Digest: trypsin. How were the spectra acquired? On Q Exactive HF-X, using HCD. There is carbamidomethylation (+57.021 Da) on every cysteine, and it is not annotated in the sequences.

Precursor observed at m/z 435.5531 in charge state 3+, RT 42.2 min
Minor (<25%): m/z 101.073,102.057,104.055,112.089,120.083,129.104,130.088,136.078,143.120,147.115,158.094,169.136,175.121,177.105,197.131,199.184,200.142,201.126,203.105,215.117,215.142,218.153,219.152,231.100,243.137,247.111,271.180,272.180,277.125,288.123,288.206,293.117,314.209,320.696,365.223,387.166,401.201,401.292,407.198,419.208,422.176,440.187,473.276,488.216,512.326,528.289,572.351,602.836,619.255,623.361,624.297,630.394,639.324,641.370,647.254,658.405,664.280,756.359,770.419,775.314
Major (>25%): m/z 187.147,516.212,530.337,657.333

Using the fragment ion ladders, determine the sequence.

The precursor ion (m/z 435.5531, charge 3+) has a neutral mass of 1303.637 Da.

y ladder from the C-terminus, baseline water + proton = 19.018:
y1 175.121: +156.103 = R
y2 288.206: +113.085 = L/I
y3 401.292: +113.086 = L/I
y4 530.337: +129.045 = E
From the last y ion to the intact peptide (MH+): 774.31 = an unresolved gap

b series, N-terminal end first, starting from the mass of a proton (1.007):
b? 387.166: +386.159 = an unresolved gap
b? 516.212: +129.046 = E
b? 647.254: +131.042 = M
b? 775.314: +128.060 = Q

Putting the steps together: <gap 386.159>EMQELLR. This is not a full sequence. L = Leu or Ile.

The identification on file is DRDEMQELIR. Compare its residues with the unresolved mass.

DRD weighs 386.155, for the gap of 386.159.
Whole peptide: calculated 1303.619 Da, measured 1303.637.

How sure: 0.99
Explained peaks: [(101.07, "Q immonium"), (102.06, "E immonium"), (104.06, "M immonium"), (112.09, "R-NH3 immonium"), (158.09, "y1-NH3"), (175.12, "y1"), (271.18, "y2-NH3"), (288.21, "y2"), (320.70, "y5-H2O++"), (387.17, "b3"), (401.29, "y3"), (488.22, "a4"), (512.33, "y4-H2O"), (516.21, "b4"), (530.34, "y4"), (619.26, "a5"), (641.37, "y5-NH3"), (647.25, "b5"), (775.31, "b6")]
Apparently also in the isolation window: TLEYFAK (2+, m/z 436.24): y1 147.12, b2 215.14, y2 218.15, y3 365.22, y4 528.29, y5 657.33, y6 770.42